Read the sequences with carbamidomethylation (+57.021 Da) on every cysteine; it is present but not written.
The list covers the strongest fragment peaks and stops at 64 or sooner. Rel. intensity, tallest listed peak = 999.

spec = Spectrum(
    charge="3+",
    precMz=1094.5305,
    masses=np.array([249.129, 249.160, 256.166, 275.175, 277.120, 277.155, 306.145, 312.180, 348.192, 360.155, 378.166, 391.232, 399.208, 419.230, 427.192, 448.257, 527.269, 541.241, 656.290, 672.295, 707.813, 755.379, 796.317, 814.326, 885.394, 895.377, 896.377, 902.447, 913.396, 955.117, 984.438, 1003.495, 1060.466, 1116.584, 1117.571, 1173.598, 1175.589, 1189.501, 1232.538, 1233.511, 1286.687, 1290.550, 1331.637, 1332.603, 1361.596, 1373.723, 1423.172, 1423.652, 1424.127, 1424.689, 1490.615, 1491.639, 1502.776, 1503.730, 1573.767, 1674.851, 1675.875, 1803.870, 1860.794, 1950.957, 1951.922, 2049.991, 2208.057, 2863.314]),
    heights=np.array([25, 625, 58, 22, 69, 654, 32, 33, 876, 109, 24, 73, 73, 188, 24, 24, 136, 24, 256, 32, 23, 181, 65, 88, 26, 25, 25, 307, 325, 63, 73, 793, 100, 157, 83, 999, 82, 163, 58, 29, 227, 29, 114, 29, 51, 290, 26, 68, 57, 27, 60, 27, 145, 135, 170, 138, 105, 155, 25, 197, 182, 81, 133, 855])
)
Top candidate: YIAAPGGSQNDSAVFETAESLGITFVEQSHR
Confidence: very strong, 99%
PTMs: none; Elemental formula: C143H217N39O50; Monoisotopic mass: 3280.5636 Da; Precursor error: +1.8 ppm; Intensity explained: 78%; Cleavages seen: 20 of 30; Neutral mass: 3280.570 Da; Residues the ladder does not order: Y1-I2, P5-D11, S12-A13, V26-E27, H30-R31
Fragment annotation:
- 312.18: y2
- 399.21: y3
- 527.27: y4
- 755.38: y6
- 902.45: y7
- 1003.50: y8
- 1116.58: y9
- 1173.60: y10
- 1286.69: y11
- 1373.72: y12
- 1502.78: y13
- 1573.77: y14
- 1674.85: y15
- 1803.87: y16
- 1950.96: y17
- 2049.99: y18
- 2208.06: y20
- 2863.31: y27
- 277.16: b2
- 348.19: b3
- 419.23: b4
- 1232.54: b13
- 1331.64: b14
- 1423.17: y27-H2O++
- 1423.65: y27-NH3++
- 249.16: a2
- 391.23: a4
- 256.17: int IAA
- 277.12: int FE
- 360.16: int FET-H2O
- 378.17: int FET
- 427.19: int PGGSQ

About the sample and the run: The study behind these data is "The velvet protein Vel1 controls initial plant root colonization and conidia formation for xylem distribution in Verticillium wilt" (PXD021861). The sample under study is from Verticillium dahliae JR2. Sample details: strain: JR2; material: mycelium; medium: potato dextrose medium; time: 72 h growth; extract: GFP-Trap affinity pull-down. Digestion enzyme: trypsin. The instrument was Q Exactive HF. The software merged each recognised isotope cluster into one peak at charge 1.